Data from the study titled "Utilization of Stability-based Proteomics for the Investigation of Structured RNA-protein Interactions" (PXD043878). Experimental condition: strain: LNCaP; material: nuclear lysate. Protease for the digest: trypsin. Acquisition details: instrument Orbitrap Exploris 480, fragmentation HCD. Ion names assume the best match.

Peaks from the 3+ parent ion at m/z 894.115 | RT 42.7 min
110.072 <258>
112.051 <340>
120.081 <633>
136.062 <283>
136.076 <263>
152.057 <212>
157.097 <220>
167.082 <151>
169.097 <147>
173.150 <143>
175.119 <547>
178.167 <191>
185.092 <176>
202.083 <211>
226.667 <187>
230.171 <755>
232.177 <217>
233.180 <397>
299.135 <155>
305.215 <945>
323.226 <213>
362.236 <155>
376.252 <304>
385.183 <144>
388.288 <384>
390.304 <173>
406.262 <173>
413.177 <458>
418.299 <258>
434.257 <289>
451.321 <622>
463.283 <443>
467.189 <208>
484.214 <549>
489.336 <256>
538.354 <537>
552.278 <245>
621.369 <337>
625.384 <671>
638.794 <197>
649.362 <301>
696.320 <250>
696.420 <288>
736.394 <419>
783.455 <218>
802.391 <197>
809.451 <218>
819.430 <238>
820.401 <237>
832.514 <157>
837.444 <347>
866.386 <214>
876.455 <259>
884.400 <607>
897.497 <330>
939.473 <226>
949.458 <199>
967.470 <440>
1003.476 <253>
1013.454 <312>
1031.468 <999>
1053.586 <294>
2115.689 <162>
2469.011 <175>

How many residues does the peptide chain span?
It has 21 residues.

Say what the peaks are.
451.321 is y1 +K(+304.21); 538.354 is y2 +S; 625.384 is y3 +S; 696.420 is y4 +A; 783.455 is y5 +S; 897.497 is y6 +N; 1053.586 is y8 +GV; 696.320 is b3 +(+304.21)-M(+15.99)ED; 884.400 is b5 +TS; 1031.468 is b6 +F; 820.401 is b5-64; 866.386 is b5-18; 967.470 is b6-64; 1013.454 is b6-18; 1003.476 is a6; 202.083 is internal SGG; 299.135 is internal PSGG; 413.177 is internal PSGGN; 484.214 is internal PSGGNA; 120.081 is Imm-F; 305.215 is tag ion

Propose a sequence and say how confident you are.
(+304.21)-M(+15.99)EDTSFPSGGNAIGVNSASSK(+304.21)
Posterior probability: 0.98